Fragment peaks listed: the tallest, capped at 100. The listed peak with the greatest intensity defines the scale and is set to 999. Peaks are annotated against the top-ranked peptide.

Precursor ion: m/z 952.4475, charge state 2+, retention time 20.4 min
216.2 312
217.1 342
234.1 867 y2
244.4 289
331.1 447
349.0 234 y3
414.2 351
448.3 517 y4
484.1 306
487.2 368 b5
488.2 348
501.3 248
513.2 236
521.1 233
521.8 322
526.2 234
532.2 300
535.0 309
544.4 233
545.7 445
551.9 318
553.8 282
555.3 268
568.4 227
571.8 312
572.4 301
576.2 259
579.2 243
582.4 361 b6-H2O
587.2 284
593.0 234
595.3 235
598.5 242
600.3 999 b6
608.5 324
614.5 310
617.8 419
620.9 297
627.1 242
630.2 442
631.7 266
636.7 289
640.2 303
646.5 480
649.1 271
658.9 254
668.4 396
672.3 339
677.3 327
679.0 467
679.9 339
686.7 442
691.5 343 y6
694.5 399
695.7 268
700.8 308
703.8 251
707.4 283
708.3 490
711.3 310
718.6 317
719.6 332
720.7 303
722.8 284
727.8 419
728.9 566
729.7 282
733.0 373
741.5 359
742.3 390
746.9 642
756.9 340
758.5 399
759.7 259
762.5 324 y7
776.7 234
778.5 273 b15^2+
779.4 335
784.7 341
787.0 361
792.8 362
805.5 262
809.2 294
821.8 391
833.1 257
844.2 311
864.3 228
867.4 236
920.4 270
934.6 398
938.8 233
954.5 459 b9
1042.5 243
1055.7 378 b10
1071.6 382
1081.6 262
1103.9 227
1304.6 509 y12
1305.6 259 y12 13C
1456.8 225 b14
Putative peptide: VSKGDLPQETSANEVDSQ
ID confidence: 0.99
Modified residues: none; Monoisotopic mass: 1902.8807 Da; Matched intensity: 18%; Backbone bonds with an ion: 9 of 17; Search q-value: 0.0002; From protein: Transcription antitermination protein NusB (nusB, B8I3B0); Organism: Ruminiclostridium cellulolyticum; Measured neutral mass: 1902.880 Da

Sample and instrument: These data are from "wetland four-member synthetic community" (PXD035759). The sample: organism: Ruminiclostridium cellulolyticum + Desulfovibrio vulgaris + Methanospirillum hungatei + Methanosaeta concilii; strain: H10 + Hildenborough + JF-1 + GP6; material: cells (quad-culture cell pellet); medium: modified VM medium with 10 g/L cellulose. The sample was digested using trypsin. The instrument in this experiment was LTQ Orbitrap Elite; ions were fragmented by HCD. Fragment masses are of low resolution, good to about 0.5 m/z.